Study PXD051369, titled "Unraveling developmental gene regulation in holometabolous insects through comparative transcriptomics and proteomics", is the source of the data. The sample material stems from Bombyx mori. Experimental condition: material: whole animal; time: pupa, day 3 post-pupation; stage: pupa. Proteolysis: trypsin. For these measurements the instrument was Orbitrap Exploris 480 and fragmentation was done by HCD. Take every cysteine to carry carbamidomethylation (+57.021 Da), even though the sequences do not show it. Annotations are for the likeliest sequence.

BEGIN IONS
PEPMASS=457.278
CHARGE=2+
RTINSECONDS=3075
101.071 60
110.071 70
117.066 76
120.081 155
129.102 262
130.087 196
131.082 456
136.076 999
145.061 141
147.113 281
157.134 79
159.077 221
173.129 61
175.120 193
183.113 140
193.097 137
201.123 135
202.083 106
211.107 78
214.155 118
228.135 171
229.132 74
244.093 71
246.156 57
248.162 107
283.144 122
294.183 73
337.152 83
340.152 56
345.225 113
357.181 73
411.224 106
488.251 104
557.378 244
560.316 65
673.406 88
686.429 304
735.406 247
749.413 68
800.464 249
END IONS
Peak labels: 175.120 is y1 +R; 246.156 is y2 +A; 345.225 is y3 +V; 557.378 is y5 +VI; 800.464 is y7 +NE; 228.135 is b2 +LN; 357.181 is b3 +E; 229.132 is y2-17; 211.107 is b2-17; 340.152 is b3-17
Match: LNEVIVAR, probability 99%
Calculated mass: 912.5393 Da | Share of listed intensity explained: 20% | Observed mass: 912.541 Da | Order not fixed by the main ion series: V4-I5